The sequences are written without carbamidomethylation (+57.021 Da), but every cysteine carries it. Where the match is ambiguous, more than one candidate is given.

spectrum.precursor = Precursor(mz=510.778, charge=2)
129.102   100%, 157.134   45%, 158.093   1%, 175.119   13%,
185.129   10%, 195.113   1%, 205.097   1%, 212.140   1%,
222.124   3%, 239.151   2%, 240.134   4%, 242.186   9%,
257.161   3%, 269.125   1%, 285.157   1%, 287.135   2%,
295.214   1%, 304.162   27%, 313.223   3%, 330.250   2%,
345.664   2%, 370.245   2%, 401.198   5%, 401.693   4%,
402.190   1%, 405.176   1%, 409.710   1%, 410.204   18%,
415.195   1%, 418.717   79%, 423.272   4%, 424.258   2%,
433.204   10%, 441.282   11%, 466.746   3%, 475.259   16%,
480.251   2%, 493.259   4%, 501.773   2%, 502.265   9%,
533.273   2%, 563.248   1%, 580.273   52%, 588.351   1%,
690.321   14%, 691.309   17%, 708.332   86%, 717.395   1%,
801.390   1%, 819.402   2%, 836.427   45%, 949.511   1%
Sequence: ALKQFEER (99%)
Modifications: none | Elemental formula: C45H73N13O14 | Calculated monoisotopic mass: 1019.5400 Da | Matched intensity: 79% | Backbone bonds with an ion: 7 of 7 | Measured neutral mass: 1019.541 Da
Ions assigned: y1 +R at 175.119; y2 +E at 304.162; y3 +E at 433.204; y4 +F at 580.273; y5 +Q at 708.332; y6 +K at 836.427; y6²⁺ at 418.717; y7 +L at 949.511; y7²⁺ at 475.259; b2 +AL at 185.129; b3 +K at 313.223; b4 +Q at 441.282; b5 +F at 588.351; b6 +E at 717.395; y1-NH3 at 158.093; y2-NH3 at 287.135; y3-H2O at 415.195; y4-NH3 at 563.248; y5-H2O at 690.321; y5-NH3 at 691.309; y5-H2O²⁺ at 345.664; y6-NH3 at 819.402; y6-H2O²⁺ at 409.710; y6-NH3²⁺ at 410.204; y7-NH3²⁺ at 466.746; b3-H2O at 295.214; b4-H2O at 423.272; b4-NH3 at 424.258; b4-H2O²⁺ at 212.140; a2 at 157.134; parent-H2O²⁺ at 501.773; parent-NH3²⁺ at 502.265; int. LK at 242.186; int. KQ at 257.161; int. LKQ at 370.245; int. QFE at 405.176; int. KQFE at 533.273

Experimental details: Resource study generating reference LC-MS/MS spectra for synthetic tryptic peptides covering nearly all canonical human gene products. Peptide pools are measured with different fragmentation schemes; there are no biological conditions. The sample: run type: standard. Acquired with HCD fragmentation. The sample consists of synthetic peptides.